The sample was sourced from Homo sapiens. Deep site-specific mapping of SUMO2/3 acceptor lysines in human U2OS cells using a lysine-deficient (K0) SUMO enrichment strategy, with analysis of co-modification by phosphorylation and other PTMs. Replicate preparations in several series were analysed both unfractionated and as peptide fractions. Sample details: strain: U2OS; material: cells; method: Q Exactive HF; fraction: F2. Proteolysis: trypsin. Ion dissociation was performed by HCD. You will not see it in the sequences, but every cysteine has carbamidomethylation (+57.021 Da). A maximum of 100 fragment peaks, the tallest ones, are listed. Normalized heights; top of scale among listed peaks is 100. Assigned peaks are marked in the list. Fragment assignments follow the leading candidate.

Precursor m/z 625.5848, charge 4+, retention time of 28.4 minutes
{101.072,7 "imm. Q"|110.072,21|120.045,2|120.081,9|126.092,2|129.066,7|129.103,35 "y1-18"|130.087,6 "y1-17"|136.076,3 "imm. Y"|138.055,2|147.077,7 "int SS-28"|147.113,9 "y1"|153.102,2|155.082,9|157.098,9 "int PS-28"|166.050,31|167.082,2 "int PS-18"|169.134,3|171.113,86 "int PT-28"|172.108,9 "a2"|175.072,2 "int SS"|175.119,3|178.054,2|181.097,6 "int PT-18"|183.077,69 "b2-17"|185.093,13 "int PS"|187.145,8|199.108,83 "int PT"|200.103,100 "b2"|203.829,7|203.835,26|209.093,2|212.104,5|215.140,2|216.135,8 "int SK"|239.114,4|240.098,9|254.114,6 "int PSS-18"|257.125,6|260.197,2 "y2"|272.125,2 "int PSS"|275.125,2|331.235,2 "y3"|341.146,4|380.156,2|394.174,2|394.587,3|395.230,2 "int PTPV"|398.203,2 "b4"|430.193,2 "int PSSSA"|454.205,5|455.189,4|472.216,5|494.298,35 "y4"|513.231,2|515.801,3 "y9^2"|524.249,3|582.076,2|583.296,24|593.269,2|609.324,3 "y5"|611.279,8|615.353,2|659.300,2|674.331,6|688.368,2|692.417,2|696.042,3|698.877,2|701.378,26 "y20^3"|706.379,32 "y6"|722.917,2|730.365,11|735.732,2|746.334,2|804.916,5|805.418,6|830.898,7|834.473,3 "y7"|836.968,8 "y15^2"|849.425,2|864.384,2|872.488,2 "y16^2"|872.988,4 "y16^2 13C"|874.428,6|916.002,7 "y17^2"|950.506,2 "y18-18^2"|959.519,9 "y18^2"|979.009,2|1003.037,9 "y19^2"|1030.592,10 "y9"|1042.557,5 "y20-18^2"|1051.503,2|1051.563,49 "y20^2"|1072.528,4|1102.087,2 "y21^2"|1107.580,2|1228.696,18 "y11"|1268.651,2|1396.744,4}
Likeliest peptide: AQPTPSSSATQSKPTPVKPN(+0.98)YALK
Estimated confidence: near certain
Modified residues: deamidation on N20
Calculated mass: 2498.3017 Da
Mass error: +3.4 ppm
Bonds covered: 17 of 23
From protein: WD repeat-containing protein 5 (WDR5, P61964)
Measured neutral mass: 2498.310 Da